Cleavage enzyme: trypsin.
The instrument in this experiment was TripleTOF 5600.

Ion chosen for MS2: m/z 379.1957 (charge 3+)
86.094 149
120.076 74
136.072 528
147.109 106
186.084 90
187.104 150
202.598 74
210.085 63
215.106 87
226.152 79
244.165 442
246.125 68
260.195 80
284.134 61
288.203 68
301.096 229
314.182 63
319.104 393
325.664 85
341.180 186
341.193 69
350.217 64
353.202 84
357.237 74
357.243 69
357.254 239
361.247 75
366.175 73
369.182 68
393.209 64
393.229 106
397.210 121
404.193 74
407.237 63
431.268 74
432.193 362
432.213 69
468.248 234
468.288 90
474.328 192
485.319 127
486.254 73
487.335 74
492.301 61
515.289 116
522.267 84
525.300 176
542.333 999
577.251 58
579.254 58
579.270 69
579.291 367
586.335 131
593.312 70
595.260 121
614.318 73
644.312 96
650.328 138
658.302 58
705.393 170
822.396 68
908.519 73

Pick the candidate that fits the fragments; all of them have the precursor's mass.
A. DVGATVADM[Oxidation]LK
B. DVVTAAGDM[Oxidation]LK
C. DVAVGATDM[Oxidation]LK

It's B: DVVTAAGDM[Oxidation]LK. Looking at matched b and y ions, we get 6 for A, 10 for B and 5 for C.

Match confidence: near certain
Identified fragments: y_2+ at 260.195; y_3+ at 407.237; y_4+ at 522.267; y_5+ at 579.270; y_6+ at 650.328; y_6++ at 325.664; y_8+ at 822.396; b_2+ at 215.106; b_5+ at 486.254; b_7+ at 614.318; b_4-H2O+ at 397.210; b_5-H2O+ at 468.248; a_2+ at 187.104; L/I immonium at 86.094